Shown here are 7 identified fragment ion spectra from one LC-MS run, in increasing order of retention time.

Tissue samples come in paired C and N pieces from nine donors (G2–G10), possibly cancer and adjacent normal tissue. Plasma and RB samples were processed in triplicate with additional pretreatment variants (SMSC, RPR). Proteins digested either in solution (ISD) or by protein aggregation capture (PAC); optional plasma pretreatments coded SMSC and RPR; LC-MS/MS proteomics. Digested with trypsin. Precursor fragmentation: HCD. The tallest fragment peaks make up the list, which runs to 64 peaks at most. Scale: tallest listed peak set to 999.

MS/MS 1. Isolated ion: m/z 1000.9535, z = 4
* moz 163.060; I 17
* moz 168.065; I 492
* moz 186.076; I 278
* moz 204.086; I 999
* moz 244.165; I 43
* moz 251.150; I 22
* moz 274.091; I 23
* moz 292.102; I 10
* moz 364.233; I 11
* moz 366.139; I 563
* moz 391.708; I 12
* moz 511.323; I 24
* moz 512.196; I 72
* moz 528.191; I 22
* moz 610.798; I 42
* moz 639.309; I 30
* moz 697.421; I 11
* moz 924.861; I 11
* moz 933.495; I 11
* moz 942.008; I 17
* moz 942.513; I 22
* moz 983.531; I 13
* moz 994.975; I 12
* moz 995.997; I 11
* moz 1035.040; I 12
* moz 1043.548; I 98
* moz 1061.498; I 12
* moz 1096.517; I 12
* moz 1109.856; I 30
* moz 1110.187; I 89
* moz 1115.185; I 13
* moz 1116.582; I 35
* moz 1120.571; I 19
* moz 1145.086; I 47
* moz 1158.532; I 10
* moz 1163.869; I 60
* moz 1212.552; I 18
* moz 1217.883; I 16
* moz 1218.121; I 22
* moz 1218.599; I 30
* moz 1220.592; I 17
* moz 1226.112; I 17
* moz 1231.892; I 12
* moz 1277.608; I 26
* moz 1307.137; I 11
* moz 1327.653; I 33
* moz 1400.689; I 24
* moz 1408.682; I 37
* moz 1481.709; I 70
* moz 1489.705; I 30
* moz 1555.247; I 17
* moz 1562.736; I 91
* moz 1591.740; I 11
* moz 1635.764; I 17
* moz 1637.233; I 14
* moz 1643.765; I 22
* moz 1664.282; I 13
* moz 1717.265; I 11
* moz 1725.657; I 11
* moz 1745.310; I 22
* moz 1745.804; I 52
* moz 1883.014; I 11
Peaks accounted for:
  168.065 HexNAc-2H2O oxonium
  186.076 HexNAc-H2O oxonium
  204.086 HexNAc oxonium
  244.165 y2+
  251.150 b2+
  364.233 b3+
  366.139 HexHexNAc oxonium
  511.323 y5+
  512.196 HexHexNAcFuc oxonium
  528.191 Hex2HexNAc oxonium
  697.421 y7+
  942.008 Y0++
  942.513 Y0++ M+1
  1043.548 Y1++
  1116.582 Y1+Fuc++
  1145.086 Y2++
  1218.121 Y2+Fuc++
  1226.112 Y3++
  1307.137 Y4++
  1883.014 Y0+
Likeliest peptide: LHINHNNLTESVGPLPK carrying about 2118 Da of N-glycan of unsettled composition (90%)

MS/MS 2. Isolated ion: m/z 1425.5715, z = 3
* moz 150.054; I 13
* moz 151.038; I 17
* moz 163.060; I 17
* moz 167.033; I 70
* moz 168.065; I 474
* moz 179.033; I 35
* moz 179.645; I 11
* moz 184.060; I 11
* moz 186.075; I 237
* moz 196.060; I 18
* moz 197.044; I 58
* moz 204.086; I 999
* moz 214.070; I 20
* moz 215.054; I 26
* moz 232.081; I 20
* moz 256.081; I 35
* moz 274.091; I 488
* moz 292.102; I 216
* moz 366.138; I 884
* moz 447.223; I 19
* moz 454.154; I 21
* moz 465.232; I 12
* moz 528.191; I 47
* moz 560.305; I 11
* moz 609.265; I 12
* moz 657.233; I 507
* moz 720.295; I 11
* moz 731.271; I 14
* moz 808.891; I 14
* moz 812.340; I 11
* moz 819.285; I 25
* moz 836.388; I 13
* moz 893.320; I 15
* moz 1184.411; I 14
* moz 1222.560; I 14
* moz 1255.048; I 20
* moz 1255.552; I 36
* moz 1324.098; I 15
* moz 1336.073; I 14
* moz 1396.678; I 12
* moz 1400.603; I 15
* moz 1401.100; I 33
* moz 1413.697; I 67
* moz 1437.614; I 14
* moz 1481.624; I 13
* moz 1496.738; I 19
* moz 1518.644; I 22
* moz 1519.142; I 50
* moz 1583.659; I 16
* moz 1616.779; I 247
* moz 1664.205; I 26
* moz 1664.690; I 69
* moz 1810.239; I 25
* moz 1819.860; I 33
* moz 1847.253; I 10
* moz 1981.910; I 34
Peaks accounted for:
  168.065 HexNAc-2H2O oxonium
  186.075 HexNAc-H2O oxonium
  204.086 HexNAc oxonium
  274.091 NeuAc-H2O oxonium
  292.102 NeuAc oxonium
  366.138 HexHexNAc oxonium
  447.223 b4-H2O+
  465.232 b4+
  528.191 Hex2HexNAc oxonium
  560.305 b5-H2O+
  609.265 y5+
  657.233 HexHexNAcNeuAc oxonium
  720.295 y6-NH3+
  808.891 Y1++
  836.388 y7+
  1413.697 Y0+
  1616.779 Y1+
  1819.860 Y2+
  1981.910 Y3+
Likeliest peptide: ITYSIVQTN(+2861.00)C(+57.02)SK (90%)

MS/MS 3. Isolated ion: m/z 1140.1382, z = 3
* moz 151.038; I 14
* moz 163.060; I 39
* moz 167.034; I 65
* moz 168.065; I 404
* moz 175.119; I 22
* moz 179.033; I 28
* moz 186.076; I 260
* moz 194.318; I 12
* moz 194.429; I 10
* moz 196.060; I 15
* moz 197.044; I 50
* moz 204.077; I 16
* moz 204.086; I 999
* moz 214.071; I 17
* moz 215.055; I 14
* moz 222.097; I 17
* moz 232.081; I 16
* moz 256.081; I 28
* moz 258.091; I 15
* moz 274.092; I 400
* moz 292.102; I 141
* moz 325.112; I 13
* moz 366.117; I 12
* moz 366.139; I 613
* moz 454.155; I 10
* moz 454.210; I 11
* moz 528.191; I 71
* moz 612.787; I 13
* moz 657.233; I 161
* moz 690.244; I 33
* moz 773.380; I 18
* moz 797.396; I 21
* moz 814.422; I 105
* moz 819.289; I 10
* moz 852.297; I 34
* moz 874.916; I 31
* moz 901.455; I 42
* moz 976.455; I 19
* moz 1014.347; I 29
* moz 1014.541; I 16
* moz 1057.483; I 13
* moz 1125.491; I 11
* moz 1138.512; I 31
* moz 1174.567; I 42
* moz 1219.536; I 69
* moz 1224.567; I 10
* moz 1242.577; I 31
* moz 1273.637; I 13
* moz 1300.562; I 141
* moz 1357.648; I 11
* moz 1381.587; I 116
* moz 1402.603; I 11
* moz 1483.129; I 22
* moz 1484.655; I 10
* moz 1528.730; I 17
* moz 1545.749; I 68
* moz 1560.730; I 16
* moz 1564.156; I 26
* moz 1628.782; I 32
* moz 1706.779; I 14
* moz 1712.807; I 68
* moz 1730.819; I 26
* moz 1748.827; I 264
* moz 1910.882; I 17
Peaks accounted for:
  168.065 HexNAc-2H2O oxonium
  175.119 y1+
  186.076 HexNAc-H2O oxonium
  204.086 HexNAc oxonium
  258.091 int(PC(+57.02))
  274.092 NeuAc-H2O oxonium
  292.102 NeuAc oxonium
  366.139 HexHexNAc oxonium
  528.191 Hex2HexNAc oxonium
  657.233 HexHexNAcNeuAc oxonium
  773.380 Y0++
  797.396 y7-NH3+
  814.422 y7+
  874.916 Y1++
  901.455 y8+
  976.455 Y2++
  1014.541 y9+
  1057.483 Y3++
  1138.512 Y4++
  1174.567 y10+
  1219.536 Y5++
  1273.637 y11+
  1357.648 y12-NH3+
  1545.749 Y0+
  1748.827 Y1+
Likeliest peptide: N(+1872.65)GTVC(+57.02)LSPPC(+57.02)TLAR (90%)

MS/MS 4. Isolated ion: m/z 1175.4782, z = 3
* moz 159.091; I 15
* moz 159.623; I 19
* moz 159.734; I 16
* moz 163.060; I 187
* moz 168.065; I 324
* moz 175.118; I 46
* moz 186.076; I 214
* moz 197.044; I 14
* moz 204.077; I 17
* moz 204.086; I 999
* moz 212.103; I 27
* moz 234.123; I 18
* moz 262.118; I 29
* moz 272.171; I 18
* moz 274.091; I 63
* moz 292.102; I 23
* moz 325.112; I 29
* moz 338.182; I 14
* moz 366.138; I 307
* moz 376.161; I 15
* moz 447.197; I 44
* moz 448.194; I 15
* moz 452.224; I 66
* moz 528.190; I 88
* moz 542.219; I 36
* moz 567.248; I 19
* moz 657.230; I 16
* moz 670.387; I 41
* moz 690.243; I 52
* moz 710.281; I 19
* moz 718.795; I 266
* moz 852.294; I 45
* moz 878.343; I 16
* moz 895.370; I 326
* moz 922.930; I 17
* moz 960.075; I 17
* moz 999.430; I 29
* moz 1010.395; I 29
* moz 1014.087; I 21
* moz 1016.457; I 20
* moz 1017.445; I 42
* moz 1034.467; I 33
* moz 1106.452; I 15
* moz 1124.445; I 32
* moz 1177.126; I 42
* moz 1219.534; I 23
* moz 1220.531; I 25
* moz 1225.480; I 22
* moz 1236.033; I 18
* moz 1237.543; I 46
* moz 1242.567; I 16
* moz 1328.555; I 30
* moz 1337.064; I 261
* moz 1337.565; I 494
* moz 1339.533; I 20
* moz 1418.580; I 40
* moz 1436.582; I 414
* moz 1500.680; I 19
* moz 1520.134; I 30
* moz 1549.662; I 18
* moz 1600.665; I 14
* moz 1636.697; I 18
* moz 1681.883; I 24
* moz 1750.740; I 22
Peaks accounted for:
  159.091 immonium W
  168.065 HexNAc-2H2O oxonium
  175.118 y1+
  186.076 HexNAc-H2O oxonium
  204.086 HexNAc oxonium
  212.103 int(PN)
  234.123 a2+
  262.118 b2+
  338.182 y2+
  366.138 HexHexNAc oxonium
  376.161 b3+
  447.197 b4+
  452.224 y3+
  528.190 Hex2HexNAc oxonium
  542.219 int(PNTND)
  567.248 y4+
  710.281 y12-NH3++
  718.795 y12++
  878.343 y7-NH3+
  895.370 y7+
  1010.395 y8+
  1016.457 b9-H2O+
  1017.445 b9-NH3+
  1034.467 b9+
  1124.445 y9+
  1225.480 y10+
  1337.064 Y1++
  1337.565 Y1++ M+1
  1339.533 y11+
  1418.580 y12-H2O+
  1436.582 y12+
  1549.662 y13+
  1600.665 Y4++
  1636.697 y14+
  1750.740 y15+
Likeliest peptide: NFNASWNSIPNTNDPC(+57.02)ADNYR plus an N-glycan near 1054 Da; its composition is open (90%)

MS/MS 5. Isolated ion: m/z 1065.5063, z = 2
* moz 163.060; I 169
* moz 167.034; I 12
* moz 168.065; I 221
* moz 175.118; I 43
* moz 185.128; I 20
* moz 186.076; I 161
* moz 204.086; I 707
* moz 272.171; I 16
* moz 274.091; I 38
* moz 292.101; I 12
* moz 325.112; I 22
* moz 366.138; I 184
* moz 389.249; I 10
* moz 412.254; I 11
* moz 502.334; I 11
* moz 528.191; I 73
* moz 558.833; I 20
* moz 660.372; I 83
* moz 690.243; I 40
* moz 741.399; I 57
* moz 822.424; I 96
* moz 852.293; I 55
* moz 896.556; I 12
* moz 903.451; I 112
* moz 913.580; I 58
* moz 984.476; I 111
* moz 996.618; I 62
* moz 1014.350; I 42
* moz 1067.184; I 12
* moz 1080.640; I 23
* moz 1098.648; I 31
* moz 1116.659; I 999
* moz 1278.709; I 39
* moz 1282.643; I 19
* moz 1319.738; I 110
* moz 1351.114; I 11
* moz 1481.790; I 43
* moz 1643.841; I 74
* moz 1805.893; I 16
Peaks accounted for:
  168.065 HexNAc-2H2O oxonium
  175.118 y1+
  185.128 b2+
  186.076 HexNAc-H2O oxonium
  204.086 HexNAc oxonium
  366.138 HexHexNAc oxonium
  389.249 y3+
  412.254 b4+
  502.334 y4+
  528.191 Hex2HexNAc oxonium
  558.833 Y1++
  660.372 Y2++
  741.399 Y3++
  822.424 Y4++
  903.451 Y5++
  913.580 Y0+
  1116.659 Y1+
  1319.738 Y2+
  1481.790 Y3+
  1643.841 Y4+
  1805.893 Y5+
Likeliest peptide: LALNLTLR plus an N-glycan near 1216 Da; its composition is open (90%)

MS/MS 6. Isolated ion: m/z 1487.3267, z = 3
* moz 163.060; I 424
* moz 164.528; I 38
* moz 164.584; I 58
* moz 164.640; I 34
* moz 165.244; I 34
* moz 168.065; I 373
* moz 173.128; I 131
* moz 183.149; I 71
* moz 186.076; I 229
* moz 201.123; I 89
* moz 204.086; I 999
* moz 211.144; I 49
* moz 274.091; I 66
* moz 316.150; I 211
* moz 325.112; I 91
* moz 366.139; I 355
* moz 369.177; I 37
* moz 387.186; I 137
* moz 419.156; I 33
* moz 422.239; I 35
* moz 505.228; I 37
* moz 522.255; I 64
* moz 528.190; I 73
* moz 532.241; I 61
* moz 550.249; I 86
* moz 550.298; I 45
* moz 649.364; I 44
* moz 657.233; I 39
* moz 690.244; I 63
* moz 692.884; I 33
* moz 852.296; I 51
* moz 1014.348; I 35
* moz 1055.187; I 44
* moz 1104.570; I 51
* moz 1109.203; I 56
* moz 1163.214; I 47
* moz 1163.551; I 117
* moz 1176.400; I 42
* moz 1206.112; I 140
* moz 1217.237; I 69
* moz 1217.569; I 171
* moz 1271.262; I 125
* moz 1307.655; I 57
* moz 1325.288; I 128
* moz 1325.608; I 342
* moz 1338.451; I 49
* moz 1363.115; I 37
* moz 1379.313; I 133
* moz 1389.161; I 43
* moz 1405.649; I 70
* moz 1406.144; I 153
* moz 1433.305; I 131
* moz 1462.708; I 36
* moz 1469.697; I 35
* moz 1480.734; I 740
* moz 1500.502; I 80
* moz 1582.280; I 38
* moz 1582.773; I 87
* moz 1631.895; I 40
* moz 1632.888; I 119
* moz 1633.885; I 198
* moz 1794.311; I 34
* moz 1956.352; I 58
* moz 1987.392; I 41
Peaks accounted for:
  168.065 HexNAc-2H2O oxonium
  173.128 a2+
  183.149 int(PI-CO)
  186.076 HexNAc-H2O oxonium
  201.123 b2+
  204.086 HexNAc oxonium
  211.144 int(PI)
  316.150 b3+
  366.139 HexHexNAc oxonium
  369.177 b4-H2O+
  387.186 b4+
  422.239 y3+
  522.255 a5+
  528.190 Hex2HexNAc oxonium
  532.241 b5-H2O+
  550.249 b5+
  550.298 y4+
  649.364 y5+
  1055.187 Y2+++
  1109.203 Y3+++
  1163.214 Y4+++
  1163.551 Y4+++ M+1
  1217.237 Y5+++
  1217.569 Y5+++ M+1
  1480.734 Y1++
  1582.280 Y2++
  1582.773 Y2++ M+1
Likeliest peptide: SLDAYPILNQAQALENHTEVQFQK with an N-glycan of about 1703 Da, composition not settled (90%)

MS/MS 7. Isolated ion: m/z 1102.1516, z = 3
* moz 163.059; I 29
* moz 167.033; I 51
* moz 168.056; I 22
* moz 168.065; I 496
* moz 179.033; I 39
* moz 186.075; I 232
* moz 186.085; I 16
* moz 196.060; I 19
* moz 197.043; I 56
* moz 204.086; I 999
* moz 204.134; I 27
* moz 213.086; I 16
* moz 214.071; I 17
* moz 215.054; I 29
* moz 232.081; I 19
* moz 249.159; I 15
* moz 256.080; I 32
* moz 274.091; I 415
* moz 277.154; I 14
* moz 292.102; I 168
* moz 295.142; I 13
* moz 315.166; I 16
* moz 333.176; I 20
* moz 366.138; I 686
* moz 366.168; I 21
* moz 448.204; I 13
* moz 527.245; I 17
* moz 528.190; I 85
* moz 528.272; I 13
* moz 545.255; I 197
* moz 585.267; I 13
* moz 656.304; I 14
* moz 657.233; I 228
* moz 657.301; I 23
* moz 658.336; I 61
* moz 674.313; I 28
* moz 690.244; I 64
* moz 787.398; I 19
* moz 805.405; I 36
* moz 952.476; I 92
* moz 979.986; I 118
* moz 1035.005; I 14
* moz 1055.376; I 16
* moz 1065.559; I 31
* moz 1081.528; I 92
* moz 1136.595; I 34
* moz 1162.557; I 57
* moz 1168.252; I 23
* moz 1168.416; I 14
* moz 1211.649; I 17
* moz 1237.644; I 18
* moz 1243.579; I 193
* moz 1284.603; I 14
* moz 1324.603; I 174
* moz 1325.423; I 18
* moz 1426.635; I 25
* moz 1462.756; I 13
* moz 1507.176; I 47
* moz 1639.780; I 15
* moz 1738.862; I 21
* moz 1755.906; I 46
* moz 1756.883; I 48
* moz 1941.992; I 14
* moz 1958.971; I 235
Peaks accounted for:
  168.065 HexNAc-2H2O oxonium
  186.075 HexNAc-H2O oxonium
  186.085 int(NA)
  204.086 HexNAc oxonium
  204.134 y2+
  213.086 int(PD)
  249.159 a2+
  274.091 NeuAc-H2O oxonium
  277.154 b2+
  292.102 NeuAc oxonium
  295.142 int(FF)
  315.166 y3-H2O+
  333.176 y3+
  366.138 HexHexNAc oxonium
  448.204 y4+
  527.245 y5-H2O+
  528.190 Hex2HexNAc oxonium
  545.255 y5+
  657.233 HexHexNAcNeuAc oxonium
  658.336 y6+
  674.313 b7-NH3+
  787.398 b8-NH3+
  805.405 y7+
  952.476 y8+
  979.986 Y1++
  1065.559 y9+
  1081.528 b10-NH3+
  1136.595 y10+
  1162.557 Y3++
  1211.649 b11+
  1237.644 y11+
  1243.579 Y4++
  1324.603 Y5++
  1958.971 Y1+
Likeliest peptide: YLGN(+1548.54)ATAIFFLPDEGK (90%)